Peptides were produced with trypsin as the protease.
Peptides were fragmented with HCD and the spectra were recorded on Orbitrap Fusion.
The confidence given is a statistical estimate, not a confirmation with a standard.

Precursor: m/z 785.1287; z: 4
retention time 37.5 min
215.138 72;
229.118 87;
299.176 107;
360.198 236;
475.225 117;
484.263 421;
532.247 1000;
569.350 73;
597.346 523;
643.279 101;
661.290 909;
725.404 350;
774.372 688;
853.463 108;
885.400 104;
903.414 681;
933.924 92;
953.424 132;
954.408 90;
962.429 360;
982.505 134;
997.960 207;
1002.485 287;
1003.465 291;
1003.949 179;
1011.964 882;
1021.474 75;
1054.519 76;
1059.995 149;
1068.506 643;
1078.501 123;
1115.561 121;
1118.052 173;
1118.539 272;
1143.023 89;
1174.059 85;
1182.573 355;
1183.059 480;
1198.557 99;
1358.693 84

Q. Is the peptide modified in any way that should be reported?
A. No, there is none to report.

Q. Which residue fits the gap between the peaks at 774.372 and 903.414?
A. Gap: 129.042 | Match: glutamate (E) | Residue mass: 129.043

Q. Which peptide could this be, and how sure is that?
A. RAANALQQENSENESHSGVLVELEGDNAR
Certainty: almost certain, 99%

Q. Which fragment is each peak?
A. 532.247 is y5, 661.290 is y6, 1011.964 is b19^2, 774.372 is y7, 903.414 is y8, 1068.506 is b20^2, 597.346 is b6, 484.263 is b5, 962.429 is b18^2, 725.404 is b7, 1002.485 is y9, 360.198 is y3, 1059.995 is b20-NH3^2, 982.505 is b9, 953.424 is b18-H2O^2, 1078.501 is y20^2, 1115.561 is y10, 475.225 is y4, 853.463 is b8, 299.176 is b6^2, 643.279 is y6-H2O, 933.924 is b17^2, 1143.023 is y21^2, 229.118 is int VE, 1174.059 is b22-NH3^2, 1358.693 is y13, 1021.474 is y19^2, 569.350 is a6

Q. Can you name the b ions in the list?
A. b5, b6, b7, b8, b9, b17, b18, b19 and b20.